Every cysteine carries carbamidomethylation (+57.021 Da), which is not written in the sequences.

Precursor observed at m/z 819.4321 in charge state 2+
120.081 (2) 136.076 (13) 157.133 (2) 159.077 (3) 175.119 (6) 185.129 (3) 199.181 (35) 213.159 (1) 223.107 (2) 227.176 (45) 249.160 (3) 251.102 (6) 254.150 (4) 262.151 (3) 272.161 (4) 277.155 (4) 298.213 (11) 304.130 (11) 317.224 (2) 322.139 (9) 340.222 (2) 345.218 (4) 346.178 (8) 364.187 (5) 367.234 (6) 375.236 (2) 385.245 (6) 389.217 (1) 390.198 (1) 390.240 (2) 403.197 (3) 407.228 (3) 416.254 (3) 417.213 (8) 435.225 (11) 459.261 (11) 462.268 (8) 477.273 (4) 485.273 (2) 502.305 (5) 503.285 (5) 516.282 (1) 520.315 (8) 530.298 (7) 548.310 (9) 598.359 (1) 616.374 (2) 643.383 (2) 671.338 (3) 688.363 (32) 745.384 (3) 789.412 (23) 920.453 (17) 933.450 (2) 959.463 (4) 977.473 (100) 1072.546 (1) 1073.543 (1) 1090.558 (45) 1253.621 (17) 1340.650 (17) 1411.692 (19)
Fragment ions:
m/z 175.119: y1
m/z 262.151: y2
m/z 375.236: y3
m/z 462.268: y4
m/z 688.363: y6
m/z 789.412: y7
m/z 920.453: y8
m/z 977.473: y9
m/z 1090.558: y10
m/z 1253.621: y11
m/z 1340.650: y12
m/z 1411.692: y13
m/z 227.176: b2
m/z 298.213: b3
m/z 385.245: b4
m/z 548.310: b5
m/z 671.338: y6-NH3
m/z 959.463: y9-H2O
m/z 1072.546: y10-H2O
m/z 367.234: b4-H2O
m/z 530.298: b5-H2O
m/z 643.383: b6-H2O
m/z 199.181: a2
m/z 520.315: a5
m/z 157.133: internal LA-CO
m/z 159.077: internal AS
m/z 185.129: internal LA
m/z 223.107: internal SY-CO
m/z 249.160: internal YL-CO
m/z 251.102: internal SY
m/z 254.150: internal LAS-H2O
m/z 272.161: internal LAS
m/z 277.155: internal YL
m/z 304.130: internal ASY-H2O
m/z 322.139: internal ASY
m/z 346.178: internal SYL-H2O
m/z 364.187: internal SYL
m/z 435.225: internal LASY
m/z 136.076: Y immonium
m/z 1073.543: y10-H2O M+1
Top hit: LLASYLGMTPESLSR
Probability: 99%
Modified residues: none
Elemental formula: C72H120N18O23S
Theoretical neutral mass: 1636.8494 Da
Precursor error: +0.1 ppm
Explained intensity: 88%
Precursor neutral mass: 1636.850 Da

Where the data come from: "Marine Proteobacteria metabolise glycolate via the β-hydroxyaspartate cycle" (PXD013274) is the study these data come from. The sample is from Paracoccus denitrificans PD1222. Conditions of this sample: strain: PD1222; material: cells; time: mid-exponential phase; extract: SDS lysate, tryptic peptides (SP3). Digestion protease: trypsin. Measured on Q Exactive.